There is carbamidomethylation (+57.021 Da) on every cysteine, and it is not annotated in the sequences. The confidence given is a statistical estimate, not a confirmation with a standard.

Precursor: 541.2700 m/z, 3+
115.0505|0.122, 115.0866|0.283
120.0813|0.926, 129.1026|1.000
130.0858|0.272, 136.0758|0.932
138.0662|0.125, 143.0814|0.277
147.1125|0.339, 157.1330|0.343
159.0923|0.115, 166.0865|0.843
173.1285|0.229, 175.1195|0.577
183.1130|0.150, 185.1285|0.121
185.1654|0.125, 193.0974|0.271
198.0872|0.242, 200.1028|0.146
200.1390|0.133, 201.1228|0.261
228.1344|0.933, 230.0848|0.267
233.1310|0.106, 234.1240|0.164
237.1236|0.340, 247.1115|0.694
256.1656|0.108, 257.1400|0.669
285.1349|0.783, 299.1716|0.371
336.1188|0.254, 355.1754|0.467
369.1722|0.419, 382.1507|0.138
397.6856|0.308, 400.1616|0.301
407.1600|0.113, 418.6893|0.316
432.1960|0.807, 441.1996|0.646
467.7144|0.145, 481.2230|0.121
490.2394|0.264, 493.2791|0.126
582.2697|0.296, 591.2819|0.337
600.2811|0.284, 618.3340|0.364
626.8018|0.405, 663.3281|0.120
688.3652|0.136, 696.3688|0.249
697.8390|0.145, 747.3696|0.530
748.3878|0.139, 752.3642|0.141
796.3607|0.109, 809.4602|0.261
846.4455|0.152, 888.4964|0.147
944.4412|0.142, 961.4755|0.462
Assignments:
- 175.1195: y1 +R
- 490.2394: y4 +NNS
- 618.3340: y5 +K
- 747.3696: y6 +E
- 846.4455: y7 +V
- 961.4755: y8 +D
- 591.2819: y10^2 +GY
- 626.8018: y11^2 +A
- 697.8390: y13^2 +AA
- 115.0505: b1 +(carb)-A
- 228.1344: b2 +L
- 299.1716: b3 +A
- 944.4412: y8-NH3
- 200.1390: a2
- 200.1028: internal-AAG
- 256.1656: internal-LAA
- 336.1188: internal-GYD
- 407.1600: internal-AGYD
- 136.0758: imm. Y
Call: (carb)-ALAAAGYDVEKNNSR
Chance of being right: 0.99
Close rivals: nothing close
Calculated mass: 1620.7856 Da
Precursor mass error: +1.6 ppm
Explained intensity: 31%
Measured neutral mass: 1620.788 Da

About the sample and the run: The biological source of the sample is Homo sapiens. Digestion: trypsin. MS/MS fragmentation: HCD.